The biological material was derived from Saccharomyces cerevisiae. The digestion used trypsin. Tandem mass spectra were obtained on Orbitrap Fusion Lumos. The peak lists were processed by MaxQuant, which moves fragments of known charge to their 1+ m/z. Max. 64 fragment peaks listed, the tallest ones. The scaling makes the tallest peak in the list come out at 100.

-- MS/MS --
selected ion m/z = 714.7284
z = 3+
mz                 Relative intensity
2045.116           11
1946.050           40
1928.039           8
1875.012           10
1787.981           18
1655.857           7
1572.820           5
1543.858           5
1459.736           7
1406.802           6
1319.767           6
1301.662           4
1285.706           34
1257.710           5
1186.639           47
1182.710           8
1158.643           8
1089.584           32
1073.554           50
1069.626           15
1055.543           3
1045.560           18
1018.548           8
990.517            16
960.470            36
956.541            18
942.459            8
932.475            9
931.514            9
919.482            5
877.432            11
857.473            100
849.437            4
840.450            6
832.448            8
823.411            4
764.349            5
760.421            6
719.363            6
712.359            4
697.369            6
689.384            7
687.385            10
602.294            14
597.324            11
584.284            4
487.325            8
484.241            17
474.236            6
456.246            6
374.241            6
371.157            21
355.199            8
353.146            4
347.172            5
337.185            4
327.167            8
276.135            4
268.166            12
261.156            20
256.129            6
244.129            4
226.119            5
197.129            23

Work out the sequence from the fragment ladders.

Given a precursor m/z of 714.7284 and a charge of 3+, the neutral mass equals 2141.163 Da.

y series, C-terminal end first, starting from the mass of water plus a proton (19.018):
y2 261.156: +242.138 = a gap that may be E + L/I, or K + N (this step gives no order)
y3 374.241: +113.085 = L/I
y4 487.325: +113.084 = L/I
y6 689.384: +202.059 = a gap that may be A + M, or C + V, or D + S (this step gives no order)
y7 760.421: +71.037 = A
y8 857.473: +97.052 = P
y9 956.541: +99.068 = V
y10 1069.626: +113.085 = L/I
y11 1182.710: +113.084 = L/I
y12 1319.767: +137.057 = H
y13 1406.802: +87.035 = S
y14 1543.858: +137.056 = H
y16 1787.981: +244.123 = a gap that may be F + P, or L/I + M (this step gives no order)
y17 1875.012: +87.031 = S
y18 1946.050: +71.038 = A
y19 2045.116: +99.066 = V
The whole peptide (MH+) lies 97.05 above the last y ion, matching P

b series, reading in from the N-terminus, initial value a proton (1.007):
b2 197.129: +196.122 = a gap that may be P + V (this step gives no order)
b3 268.166: +71.037 = A
b4 355.199: +87.033 = S
b ion 823.411: +468.212 = a gap that this step does not resolve
b ion 960.470: +137.059 = H
b ion 1073.554: +113.084 = L/I
b ion 1186.639: +113.085 = L/I
b ion 1285.706: +99.067 = V
b ion 1655.857: +370.151 = a gap that this step does not resolve

From these steps alone: PVAS<244.123>HSHLLVPA<202.059>LL<242.138>. Any L could be I.

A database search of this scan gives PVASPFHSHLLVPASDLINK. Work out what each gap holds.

244.123 Da is PF, whose residues add up to 244.121.
202.059 Da is SD, whose residues add up to 202.059.
242.138 Da is NK, whose residues add up to 242.138.
Total: 2141.163 Da calculated, 2141.163 Da from the precursor.

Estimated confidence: near certain
Peak annotations: 197.129 -> b2 | 244.129 -> y2-NH3 | 256.129 -> internal-ASP | 261.156 -> y2 | 268.166 -> b3 | 337.185 -> b4-H2O | 355.199 -> b4 | 371.157 -> internal-PASD | 374.241 -> y3 | 456.246 -> internal-DLIN | 484.241 -> internal-PASDL | 487.325 -> y4 | 597.324 -> internal-PASDLI | 689.384 -> y6 | 719.363 -> internal-PFHSHL | 760.421 -> y7 | 823.411 -> b8 | 840.450 -> y8-NH3 | 857.473 -> y8 | 932.475 -> a9 | 942.459 -> b9-H2O | 956.541 -> y9 | 960.470 -> b9 | 1045.560 -> a10 | 1055.543 -> b10-H2O | 1069.626 -> y10 | 1073.554 -> b10 | 1158.643 -> a11 | 1182.710 -> y11 | 1186.639 -> b11 | 1257.710 -> a12 | 1285.706 -> b12 | 1319.767 -> y12 | 1406.802 -> y13 | 1543.858 -> y14 | 1655.857 -> b16 | 1787.981 -> y16 | 1875.012 -> y17 | 1928.039 -> y18-H2O | 1946.050 -> y18 | 2045.116 -> y19